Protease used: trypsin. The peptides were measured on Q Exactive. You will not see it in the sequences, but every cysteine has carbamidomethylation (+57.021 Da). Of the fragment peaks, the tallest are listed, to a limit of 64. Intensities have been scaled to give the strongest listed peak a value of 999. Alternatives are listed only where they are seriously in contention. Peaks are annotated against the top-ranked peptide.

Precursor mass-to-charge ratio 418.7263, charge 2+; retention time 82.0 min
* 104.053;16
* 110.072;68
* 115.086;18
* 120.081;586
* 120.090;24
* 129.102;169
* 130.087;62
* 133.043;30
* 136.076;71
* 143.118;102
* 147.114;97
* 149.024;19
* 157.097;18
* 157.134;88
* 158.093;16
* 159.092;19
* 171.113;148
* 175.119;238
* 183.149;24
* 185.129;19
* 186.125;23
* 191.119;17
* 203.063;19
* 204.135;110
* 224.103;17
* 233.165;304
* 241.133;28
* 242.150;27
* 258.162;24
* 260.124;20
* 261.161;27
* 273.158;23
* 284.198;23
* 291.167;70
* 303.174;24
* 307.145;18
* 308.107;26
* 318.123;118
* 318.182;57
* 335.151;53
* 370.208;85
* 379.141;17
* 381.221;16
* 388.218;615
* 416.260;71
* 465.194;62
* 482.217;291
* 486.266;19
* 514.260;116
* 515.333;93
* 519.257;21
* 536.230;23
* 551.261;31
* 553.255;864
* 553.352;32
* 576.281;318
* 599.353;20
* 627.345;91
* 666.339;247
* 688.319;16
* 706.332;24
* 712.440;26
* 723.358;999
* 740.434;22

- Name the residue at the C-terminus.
  That is arginine (R).

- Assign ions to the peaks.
  175.12 = y1 +R; 335.15 = y2 +C; 482.22 = y3 +F; 553.26 = y4 +A; 666.34 = y5 +I; 723.36 = y6 +G; 171.11 = b2 +LG; 284.20 = b3 +I; 158.09 = y1-NH3; 318.12 = y2-NH3; 465.19 = y3-NH3; 536.23 = y4-NH3; 706.33 = y6-NH3; 143.12 = a2; 157.13 = int. IA-CO; 185.13 = int. IA; 242.15 = int. GIA; 308.11 = int. FC; 379.14 = int. AFC; 120.08 = imm(F); 133.04 = imm(C(cam))

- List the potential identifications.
  * LGIAFCR	99%

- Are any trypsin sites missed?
  It has none.

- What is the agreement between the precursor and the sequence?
  m/z calculated: 418.7260. Resulting error: +0.7 ppm.

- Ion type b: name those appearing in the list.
  b2 and b3.

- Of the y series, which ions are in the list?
  y1, y2, y3, y4, y5 and y6.